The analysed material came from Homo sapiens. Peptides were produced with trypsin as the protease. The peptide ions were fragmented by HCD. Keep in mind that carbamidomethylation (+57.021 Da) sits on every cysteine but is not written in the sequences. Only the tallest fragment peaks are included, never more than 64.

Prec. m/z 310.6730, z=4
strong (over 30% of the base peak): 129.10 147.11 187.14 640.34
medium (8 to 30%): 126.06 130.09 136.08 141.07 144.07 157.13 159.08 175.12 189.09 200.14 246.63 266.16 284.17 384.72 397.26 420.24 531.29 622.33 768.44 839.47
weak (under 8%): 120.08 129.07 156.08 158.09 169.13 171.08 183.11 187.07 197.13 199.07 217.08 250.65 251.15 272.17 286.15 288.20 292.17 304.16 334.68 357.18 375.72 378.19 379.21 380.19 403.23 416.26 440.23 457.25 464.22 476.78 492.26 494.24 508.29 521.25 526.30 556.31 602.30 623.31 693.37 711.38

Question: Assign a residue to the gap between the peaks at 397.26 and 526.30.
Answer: That is a gap of 129.04, so it matches glutamate (E) (residue mass 129.04).

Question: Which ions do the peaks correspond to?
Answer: 147.11 is y1, 284.17 is y2, 397.26 is y3, 526.30 is y4, 640.34 is y5, 768.44 is y6, 384.72 is y6++, 839.47 is y7, 420.24 is y7++, 476.78 is y8++, 187.07 is b2, 129.10 is y1-H2O, 130.09 is y1-NH3, 266.16 is y2-H2O, 508.29 is y4-H2O, 622.33 is y5-H2O, 623.31 is y5-NH3, 375.72 is y6-H2O++, 159.08 is a2, 357.18 is internal NEL, 380.19 is internal ELH, 494.24 is internal NELH

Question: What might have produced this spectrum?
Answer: ADTIAKNELHK [secure, 99%]